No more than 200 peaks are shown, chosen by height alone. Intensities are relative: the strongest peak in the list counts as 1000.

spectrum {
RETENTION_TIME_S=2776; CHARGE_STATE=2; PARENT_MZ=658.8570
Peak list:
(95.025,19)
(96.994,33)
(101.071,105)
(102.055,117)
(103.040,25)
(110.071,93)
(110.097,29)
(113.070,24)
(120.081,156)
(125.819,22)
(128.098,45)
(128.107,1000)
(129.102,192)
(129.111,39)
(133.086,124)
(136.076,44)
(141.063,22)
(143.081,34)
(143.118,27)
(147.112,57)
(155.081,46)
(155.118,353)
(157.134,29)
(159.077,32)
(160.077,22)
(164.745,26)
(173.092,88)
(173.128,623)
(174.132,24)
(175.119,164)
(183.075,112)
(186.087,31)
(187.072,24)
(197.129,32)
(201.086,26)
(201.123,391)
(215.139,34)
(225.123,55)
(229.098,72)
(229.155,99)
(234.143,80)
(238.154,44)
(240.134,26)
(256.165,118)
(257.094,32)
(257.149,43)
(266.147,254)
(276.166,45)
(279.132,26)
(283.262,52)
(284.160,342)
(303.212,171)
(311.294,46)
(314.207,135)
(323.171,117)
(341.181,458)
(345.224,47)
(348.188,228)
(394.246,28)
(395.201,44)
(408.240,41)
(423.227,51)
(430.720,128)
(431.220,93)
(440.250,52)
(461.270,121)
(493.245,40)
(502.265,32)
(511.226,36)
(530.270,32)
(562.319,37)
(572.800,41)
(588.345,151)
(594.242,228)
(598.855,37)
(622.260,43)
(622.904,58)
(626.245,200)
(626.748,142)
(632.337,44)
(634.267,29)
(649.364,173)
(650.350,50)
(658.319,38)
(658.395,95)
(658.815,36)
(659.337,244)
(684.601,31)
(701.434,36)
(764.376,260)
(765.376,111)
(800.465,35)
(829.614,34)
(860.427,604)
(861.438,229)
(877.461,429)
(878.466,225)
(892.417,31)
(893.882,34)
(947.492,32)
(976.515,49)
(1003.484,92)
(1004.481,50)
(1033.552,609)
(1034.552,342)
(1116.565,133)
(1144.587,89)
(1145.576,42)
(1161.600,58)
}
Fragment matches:
m/z 147.112: y1 +K
m/z 234.143: y2 +S
m/z 348.188: y3 +N
m/z 461.270: y4 +L
m/z 562.319: y5 +T
m/z 764.376: y7 +DS
m/z 877.461: y8 +L
m/z 1033.552: y10 +GV
m/z 1161.600: y11 +Q
m/z 284.160: b2 +[+42.0106]-LQ
m/z 341.181: b3 +G
m/z 440.250: b4 +V
m/z 129.102: y1-18
m/z 860.427: y8-17
m/z 430.720: y8-17^2
m/z 1144.587: y11-17
m/z 572.800: y11-17^2
m/z 266.147: b2-18
m/z 323.171: b3-18
m/z 423.227: b4-17
m/z 128.107: a1
m/z 256.165: a2
m/z 186.087: internal QG
m/z 197.129: internal TL-18
m/z 215.139: internal TL
m/z 101.071: Imm-Q
m/z 129.111: a1 iso1
m/z 431.220: y8-17^2 iso1
m/z 765.376: y7 iso1
m/z 861.438: y8-17 iso1
m/z 878.466: y8 iso1
m/z 1034.552: y10 iso1
Best match: [+42.0106]-LQGVLDSTLNSK (probable)
PTMs: acetylation on the N-terminus
Molecular formula: C56H97N15O21
Theoretical neutral mass: 1315.6983 Da
Matched intensity: 52%
Backbone bonds with an ion: 10 of 11
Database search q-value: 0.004
Organism: Mus musculus

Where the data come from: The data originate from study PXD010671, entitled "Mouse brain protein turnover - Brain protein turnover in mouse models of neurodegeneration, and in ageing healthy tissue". The sample material stems from Mus musculus. Conditions of this sample: medium: heavy lysine (13C6-lysine) diet. Digest: trypsin. The peptide ions were fragmented by HCD; the mass spectrometer was Q Exactive.